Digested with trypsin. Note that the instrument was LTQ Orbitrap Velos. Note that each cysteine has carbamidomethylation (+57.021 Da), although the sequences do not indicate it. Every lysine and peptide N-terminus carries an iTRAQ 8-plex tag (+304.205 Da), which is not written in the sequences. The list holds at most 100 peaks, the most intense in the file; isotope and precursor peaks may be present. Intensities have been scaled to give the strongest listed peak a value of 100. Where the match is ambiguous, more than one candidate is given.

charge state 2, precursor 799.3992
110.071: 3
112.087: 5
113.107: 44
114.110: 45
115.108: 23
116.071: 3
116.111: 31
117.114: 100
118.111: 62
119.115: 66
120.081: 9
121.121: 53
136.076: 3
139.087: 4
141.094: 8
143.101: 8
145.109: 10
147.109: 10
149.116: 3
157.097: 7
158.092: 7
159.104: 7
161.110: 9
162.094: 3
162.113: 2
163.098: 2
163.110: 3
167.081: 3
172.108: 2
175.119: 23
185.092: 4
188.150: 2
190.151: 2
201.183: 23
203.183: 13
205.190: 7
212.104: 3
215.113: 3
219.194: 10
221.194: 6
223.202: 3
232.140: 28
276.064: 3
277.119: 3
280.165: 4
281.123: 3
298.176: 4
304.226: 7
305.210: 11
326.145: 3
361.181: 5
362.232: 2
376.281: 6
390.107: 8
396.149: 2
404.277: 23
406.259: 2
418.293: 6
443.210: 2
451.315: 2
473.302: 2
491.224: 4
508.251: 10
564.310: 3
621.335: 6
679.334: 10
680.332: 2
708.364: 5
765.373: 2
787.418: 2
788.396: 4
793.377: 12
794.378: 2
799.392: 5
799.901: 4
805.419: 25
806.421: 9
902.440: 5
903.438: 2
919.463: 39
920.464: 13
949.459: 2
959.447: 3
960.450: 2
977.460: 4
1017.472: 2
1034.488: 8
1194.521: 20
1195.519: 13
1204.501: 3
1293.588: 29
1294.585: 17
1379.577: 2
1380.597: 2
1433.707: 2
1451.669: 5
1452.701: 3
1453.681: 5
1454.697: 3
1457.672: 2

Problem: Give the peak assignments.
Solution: 112.087 (immonium R-17) | 113.107 (reporter) | 114.110 (reporter) | 115.108 (reporter) | 116.111 (reporter) | 117.114 (reporter) | 118.111 (reporter) | 119.115 (reporter) | 121.121 (reporter) | 157.097 (internal-PS-28) | 158.092 (y1-17) | 167.081 (internal-PS-18) | 175.119 (y1) | 185.092 (internal-PS) | 212.104 (internal-NP) | 215.113 (y2-17) | 232.140 (y2) | 276.064 (internal-CD) | 277.119 (internal-FE) | 280.165 (internal-PSI-18) | 298.176 (internal-PSI) | 305.210 (intact tag) | 361.181 (y3) | 376.281 (a1) | 390.107 (internal-CDN) | 404.277 (b1) | 491.224 (y4-17) | 508.251 (y4) | 564.310 (b2) | 621.335 (y5) | 679.334 (b3) | 680.332 (b3 13C) | 708.364 (y6) | 787.418 (y7-18) | 788.396 (y7-17) | 793.377 (b4) | 794.378 (b4 13C) | 805.419 (y7) | 806.421 (y7 13C) | 902.440 (y8-17) | 903.438 (y8-17 13C) | 919.463 (y8) | 920.464 (y8 13C) | 959.447 (b6-18) | 960.450 (b6-18 13C) | 977.460 (b6) | 1017.472 (y9-17) | 1034.488 (y9) | 1194.521 (y10) | 1195.519 (y10 13C)

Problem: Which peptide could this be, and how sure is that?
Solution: VCDNPSIFEGR [almost certain, 99%]

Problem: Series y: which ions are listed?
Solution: y1, y2, y3, y4, y5, y6, y7, y8, y9 and y10.

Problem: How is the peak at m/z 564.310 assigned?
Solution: m/z 564.310: b2, the first 2 residues (VC), charge 1+.